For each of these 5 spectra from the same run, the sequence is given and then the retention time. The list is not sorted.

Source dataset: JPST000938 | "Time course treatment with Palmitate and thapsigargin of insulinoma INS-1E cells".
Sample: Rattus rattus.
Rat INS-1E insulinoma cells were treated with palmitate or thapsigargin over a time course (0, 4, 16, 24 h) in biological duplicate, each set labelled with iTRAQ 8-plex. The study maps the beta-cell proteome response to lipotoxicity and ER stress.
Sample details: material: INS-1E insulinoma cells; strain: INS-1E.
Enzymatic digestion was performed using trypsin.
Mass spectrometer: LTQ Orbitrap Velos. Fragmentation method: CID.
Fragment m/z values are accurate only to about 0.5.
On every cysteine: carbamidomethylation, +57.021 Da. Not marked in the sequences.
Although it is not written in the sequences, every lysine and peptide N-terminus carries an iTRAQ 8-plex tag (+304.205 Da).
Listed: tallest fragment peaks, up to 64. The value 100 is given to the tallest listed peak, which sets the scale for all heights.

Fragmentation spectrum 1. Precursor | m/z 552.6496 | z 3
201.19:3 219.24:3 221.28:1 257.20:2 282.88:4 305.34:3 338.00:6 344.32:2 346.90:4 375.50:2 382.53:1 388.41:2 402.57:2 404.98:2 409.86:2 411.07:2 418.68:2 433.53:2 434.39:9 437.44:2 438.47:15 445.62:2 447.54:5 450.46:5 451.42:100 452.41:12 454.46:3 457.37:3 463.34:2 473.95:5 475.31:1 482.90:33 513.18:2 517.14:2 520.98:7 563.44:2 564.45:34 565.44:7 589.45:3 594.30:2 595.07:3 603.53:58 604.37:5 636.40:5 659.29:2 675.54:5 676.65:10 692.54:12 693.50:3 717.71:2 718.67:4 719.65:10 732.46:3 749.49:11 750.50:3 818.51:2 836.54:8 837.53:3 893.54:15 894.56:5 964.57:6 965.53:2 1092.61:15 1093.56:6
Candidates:
1. ESDLSGAQIK, confident, 99%
Interpreted peaks: y1 (451.42), y2 (564.45), y2^2+ (282.88), y3 (692.54), y3^2+ (346.90), y6^2+ (454.46), b3 (636.40), b4 (749.49), b5 (836.54), b6 (893.54), b7 (964.57), b7^2+ (482.90), b8 (1092.61), b9^2+ (603.53), y3-17 (675.54), b6-18^2+ (438.47), b1 or y1-17 (434.39), y1 13C (452.41), y2 13C (565.44), y3 13C (693.50), b4 13C (750.50), b5 13C (837.53), b6 13C (894.56), b7 13C (965.53), b8 13C (1093.56)
Recorded at 35.8 min

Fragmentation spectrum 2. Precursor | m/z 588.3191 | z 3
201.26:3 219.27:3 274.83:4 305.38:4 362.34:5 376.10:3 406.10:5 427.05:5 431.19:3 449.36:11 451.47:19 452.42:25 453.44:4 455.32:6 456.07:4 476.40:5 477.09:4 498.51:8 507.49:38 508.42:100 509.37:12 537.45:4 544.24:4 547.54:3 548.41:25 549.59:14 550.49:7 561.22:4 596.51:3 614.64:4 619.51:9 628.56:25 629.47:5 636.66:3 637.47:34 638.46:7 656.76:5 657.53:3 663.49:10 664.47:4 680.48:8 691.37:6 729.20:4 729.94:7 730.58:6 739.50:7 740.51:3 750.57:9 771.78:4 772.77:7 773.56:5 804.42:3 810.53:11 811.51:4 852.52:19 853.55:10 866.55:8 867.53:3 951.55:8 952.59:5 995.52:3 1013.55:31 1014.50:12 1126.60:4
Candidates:
1. FIDGEM(ox)LEGK, confident, 99%
Interpreted peaks: y1 (451.47), y2 (508.42), y3 (637.47), y4 (750.57), y5^2+ (449.36), b1 (452.42), b3 (680.48), b5 (866.55), b6 (1013.55), b6^2+ (507.49), b7 (1126.60), b8^2+ (628.56), b2-17 (548.41), b3-17 (663.49), b6-18 (995.52), a2 (537.45), b8-18^2+ or y3-18 (619.51), b1 13C (453.44), y2 13C (509.37), y3 13C (638.46), b3-17 13C (664.47), b5 13C (867.53), b6 13C (1014.50)
Recorded at 46.3 min

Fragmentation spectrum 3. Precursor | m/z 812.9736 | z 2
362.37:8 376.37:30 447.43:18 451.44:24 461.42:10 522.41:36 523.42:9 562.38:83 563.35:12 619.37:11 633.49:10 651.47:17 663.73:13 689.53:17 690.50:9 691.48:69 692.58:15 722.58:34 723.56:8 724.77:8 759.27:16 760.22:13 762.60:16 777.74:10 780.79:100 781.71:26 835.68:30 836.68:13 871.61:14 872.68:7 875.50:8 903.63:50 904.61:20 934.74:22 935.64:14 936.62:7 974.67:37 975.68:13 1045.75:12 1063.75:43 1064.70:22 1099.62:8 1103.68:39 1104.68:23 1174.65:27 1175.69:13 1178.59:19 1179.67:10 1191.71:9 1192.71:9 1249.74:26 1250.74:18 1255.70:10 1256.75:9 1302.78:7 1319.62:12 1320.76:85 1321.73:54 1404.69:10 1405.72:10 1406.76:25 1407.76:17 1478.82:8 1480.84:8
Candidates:
1. AADEVLAEAK, confident, 99%
Interpreted peaks: y1 (451.44), y2 (522.41), y3 (651.47), y4 (722.58), y5 (835.68), y6 (934.74), y7 (1063.75), y9 (1249.74), b1 (376.37), b2 (447.43), b3 (562.38), b4 (691.48), b6 (903.63), b7 (974.67), b8 (1103.68), b9 (1174.65), y3-18 (633.49), y7-18 (1045.75), a6 (875.50), y2 13C (523.42), b3 13C (563.35), b4 13C (692.58), y4 13C (723.56), y5 13C (836.68), b6 13C (904.61), y6 13C (935.64), b7 13C (975.68), y7 13C (1064.70), b8 13C (1104.68), b9 13C (1175.69), y9 13C (1250.74)
Recorded at 43.7 min

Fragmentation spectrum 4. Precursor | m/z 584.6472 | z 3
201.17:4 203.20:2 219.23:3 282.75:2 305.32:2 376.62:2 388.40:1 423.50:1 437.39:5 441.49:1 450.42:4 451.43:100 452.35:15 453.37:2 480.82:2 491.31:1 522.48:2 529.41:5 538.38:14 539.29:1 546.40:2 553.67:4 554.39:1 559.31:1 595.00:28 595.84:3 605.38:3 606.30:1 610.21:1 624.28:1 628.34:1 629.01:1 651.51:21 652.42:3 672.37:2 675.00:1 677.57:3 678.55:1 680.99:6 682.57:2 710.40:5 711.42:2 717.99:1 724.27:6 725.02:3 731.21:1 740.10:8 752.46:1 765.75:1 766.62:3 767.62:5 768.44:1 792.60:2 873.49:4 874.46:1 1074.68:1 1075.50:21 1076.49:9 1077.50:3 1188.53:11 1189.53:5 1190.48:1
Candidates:
1. M(ox)EEYSDLLK, confident, 99%
Interpreted peaks: y1 (451.43), y3 (677.57), y4 (792.60), b3 (710.40), b4 (873.49), b4^2+ (437.39), b5^2+ (480.82), b6 (1075.50), b6^2+ (538.38), b7 (1188.53), b7^2+ (595.00), b6-18^2+ (529.41), y3 13C (678.55), b3 13C (711.42), b4 13C (874.46), b6 13C (1076.49), b7 13C (1189.53)
Recorded at 45.2 min

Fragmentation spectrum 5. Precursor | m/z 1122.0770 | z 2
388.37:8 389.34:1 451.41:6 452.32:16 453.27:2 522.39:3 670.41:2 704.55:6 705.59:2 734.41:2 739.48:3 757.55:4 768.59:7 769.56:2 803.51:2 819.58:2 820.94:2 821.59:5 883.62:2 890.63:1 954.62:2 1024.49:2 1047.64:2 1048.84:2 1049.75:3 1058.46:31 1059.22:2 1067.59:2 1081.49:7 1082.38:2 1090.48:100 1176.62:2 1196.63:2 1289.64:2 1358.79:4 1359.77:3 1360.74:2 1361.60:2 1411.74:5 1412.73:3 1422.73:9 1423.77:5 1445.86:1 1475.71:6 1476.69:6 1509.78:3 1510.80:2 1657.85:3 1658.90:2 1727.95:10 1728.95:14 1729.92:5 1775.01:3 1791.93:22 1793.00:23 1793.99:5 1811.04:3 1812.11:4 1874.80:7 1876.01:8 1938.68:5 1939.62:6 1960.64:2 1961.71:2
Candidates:
1. M(ox)PNASPEELADM(ox)VAK, confident, 99%
Interpreted peaks: y1 (451.41), y2 (522.39), y4 (768.59), y5 (883.62), y6 (954.62), y10 (1422.73), y11 (1509.78), y14 (1791.93), b1 (452.32), b4 (734.41), b5 (821.59), b7 (1047.64), b8 (1176.62), b9 (1289.64), b11 (1475.71), y7-18 (1049.75), b5-18 (803.51), b1 13C (453.27), y4 13C (769.56), y10 13C (1423.77), b11 13C (1476.69), y11 13C (1510.80)
Recorded at 44.5 min